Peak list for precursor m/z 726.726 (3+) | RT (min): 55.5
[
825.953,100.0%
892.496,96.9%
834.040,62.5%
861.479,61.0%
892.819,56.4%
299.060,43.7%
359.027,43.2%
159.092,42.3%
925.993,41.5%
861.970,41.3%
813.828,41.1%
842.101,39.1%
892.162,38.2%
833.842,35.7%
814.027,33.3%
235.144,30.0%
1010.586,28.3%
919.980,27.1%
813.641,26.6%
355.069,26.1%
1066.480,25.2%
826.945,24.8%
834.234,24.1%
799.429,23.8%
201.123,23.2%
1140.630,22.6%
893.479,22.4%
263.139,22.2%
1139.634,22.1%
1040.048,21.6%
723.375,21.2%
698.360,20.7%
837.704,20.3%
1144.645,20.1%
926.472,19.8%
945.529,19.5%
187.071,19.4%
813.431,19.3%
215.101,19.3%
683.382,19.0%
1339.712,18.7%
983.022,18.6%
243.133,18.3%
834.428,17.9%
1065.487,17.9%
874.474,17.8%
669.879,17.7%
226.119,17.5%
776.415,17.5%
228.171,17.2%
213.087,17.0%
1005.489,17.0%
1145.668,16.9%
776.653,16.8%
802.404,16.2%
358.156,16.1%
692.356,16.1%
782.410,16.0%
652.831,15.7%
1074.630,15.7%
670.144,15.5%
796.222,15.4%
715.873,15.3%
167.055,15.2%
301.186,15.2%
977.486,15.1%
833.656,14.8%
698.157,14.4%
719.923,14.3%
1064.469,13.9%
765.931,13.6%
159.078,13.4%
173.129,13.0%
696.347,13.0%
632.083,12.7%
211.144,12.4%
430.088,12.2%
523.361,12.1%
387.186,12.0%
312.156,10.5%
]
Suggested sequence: VDIEAPDVSIEGPEGKLKGPK (fairly confident)
Molecular formula: C96H160N24O33; Calculated mass: 2177.1580 Da; Intensity explained: 18%; Bond coverage: 9 of 20; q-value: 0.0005; Source protein: AHNAK nucleoprotein (Ahnak, E9Q616); Taxon: Mus musculus; Precursor neutral mass: 2177.156 Da
Peak assignments: {"825.953": "y16++", "861.479": "y17++", "925.993": "y18++", "1010.586": "y10+", "1140.630": "y11+ M+1", "1139.634": "y11+", "1040.048": "y20++", "215.101": "b2+", "301.186": "y3+", "719.923": "y14++"}

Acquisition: The sample was prepared from Mus musculus. Recorded for this sample: strain: NRAS-mutated mouse melanoma cells; material: cultured melanoma cells; medium: HAM F-12 with 10% fetal bovine serum; extract: anti-ARAF immunoprecipitation, on-bead tryptic digest. enzyme=trypsin. Instrument and fragmentation method: Q Exactive HF-X, HCD.